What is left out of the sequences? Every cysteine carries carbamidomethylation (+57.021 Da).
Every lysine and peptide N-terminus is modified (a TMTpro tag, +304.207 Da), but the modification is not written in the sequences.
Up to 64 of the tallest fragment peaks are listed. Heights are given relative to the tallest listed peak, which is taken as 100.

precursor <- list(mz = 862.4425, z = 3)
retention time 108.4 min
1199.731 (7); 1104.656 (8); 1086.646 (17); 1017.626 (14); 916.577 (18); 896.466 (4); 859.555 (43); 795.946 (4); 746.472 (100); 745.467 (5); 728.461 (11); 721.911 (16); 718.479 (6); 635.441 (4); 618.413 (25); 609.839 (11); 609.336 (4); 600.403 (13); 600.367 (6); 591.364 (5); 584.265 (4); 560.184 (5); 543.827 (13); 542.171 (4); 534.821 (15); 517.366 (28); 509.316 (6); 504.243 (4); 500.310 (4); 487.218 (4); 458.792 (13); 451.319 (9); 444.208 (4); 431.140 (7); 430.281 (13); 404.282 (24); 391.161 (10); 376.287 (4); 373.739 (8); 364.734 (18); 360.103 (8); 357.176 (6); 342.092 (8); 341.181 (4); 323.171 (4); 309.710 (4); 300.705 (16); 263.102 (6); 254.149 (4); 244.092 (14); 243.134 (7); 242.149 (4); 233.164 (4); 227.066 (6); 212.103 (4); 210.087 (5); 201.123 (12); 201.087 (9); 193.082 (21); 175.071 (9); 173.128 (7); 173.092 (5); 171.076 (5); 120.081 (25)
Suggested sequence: VLTQIGTSIQDFIEAEDDLSS
Conf.: highly likely
Formula: C106[13C]7H182N24[15N]2O42
Calculated monoisotopic mass: 2584.3080 Da
Share of listed intensity explained: 67%
Backbone bonds with an ion: 9 of 20
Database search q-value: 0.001
Species: Homo sapiens
Precursor neutral mass: 2584.306 Da
Order not shown by the fragments: I9-L19
Fragment matches: F immonium 120.081; internal EA-CO 173.092; internal SI-CO 173.128; y2-H2O 175.071; y2 193.082; internal EA 201.087; internal SI 201.123; internal QI 242.149; internal IE 243.134; internal QD 244.092; internal DF 263.102; internal EDD-H2O 342.092; internal IQD 357.176; internal EDD 360.103; a1 376.287; internal QDF 391.161; b1 404.282; internal AEDD 431.140; internal SIQD 444.208; internal IQDF 504.243; b2 517.366; b3-H2O 600.403; b3 618.413; a4 718.479; b4-H2O 728.461; b4 746.472; b5 859.555; b6 916.577; b7 1017.626; b8-H2O 1086.646; b8 1104.656; b9-H2O 1199.731

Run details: Species sampled: Homo sapiens. Digestion enzyme: trypsin. Mass spectrometer: Orbitrap Exploris 480. Fragmentation method: HCD.